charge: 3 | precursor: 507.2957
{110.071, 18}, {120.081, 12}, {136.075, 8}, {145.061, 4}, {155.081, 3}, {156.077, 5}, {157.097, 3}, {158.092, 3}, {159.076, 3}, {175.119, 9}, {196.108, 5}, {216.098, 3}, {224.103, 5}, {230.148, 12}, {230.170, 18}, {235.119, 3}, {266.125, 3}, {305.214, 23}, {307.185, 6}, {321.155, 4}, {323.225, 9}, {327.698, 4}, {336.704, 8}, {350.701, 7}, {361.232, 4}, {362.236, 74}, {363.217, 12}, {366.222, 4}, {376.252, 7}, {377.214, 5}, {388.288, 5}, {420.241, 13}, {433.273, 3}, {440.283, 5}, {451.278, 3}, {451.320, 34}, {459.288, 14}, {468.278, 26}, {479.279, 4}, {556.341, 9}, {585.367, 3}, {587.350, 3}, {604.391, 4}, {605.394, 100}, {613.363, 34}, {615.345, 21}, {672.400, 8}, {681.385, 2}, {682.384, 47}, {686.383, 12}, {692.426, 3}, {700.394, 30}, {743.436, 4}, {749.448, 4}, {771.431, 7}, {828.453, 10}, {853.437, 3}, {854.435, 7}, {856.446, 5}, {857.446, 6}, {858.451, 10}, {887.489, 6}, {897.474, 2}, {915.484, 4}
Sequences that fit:
  (tmtpro)-GPPGSAGSPGK(tmtpro) - 0.99
Mods: a TMTpro tag on the N-terminus and a TMTpro tag on K11 | Explained intensity: 59% | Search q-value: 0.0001 | Source protein: Collagen alpha-1(I) chain (Col1a1, P11087) | Position in protein: 1131-1141 | Precursor neutral mass: 1518.865 Da | Order not fixed by the main ion series: P9-G10
Assigned peaks: y3 at 605.39 | b1 at 362.24 | b5-H2O at 682.38 | y1 at 451.32 | b4 at 613.36 | b5 at 700.39 | intact tag at 305.21 | b2 at 459.29 | b7 at 828.45 | b3 at 556.34 | a5 at 672.40 | b6 at 771.43 | a8 at 887.49 | b8 at 915.48 | GS internal at 145.06 | y5-H2O 2+ at 366.22 | y5 at 749.45 | a6 at 743.44 | GSA internal at 216.10 | SA internal at 159.08 | PG internal at 155.08 | a4 at 585.37 | y4 at 692.43 | b8-H2O at 897.47

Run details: Species: Mus musculus. Sample details: material: chondrocytes; extract: total protein (unenriched); fraction: 07. Protein digestion was performed with trypsin. The instrument was Orbitrap Fusion Lumos.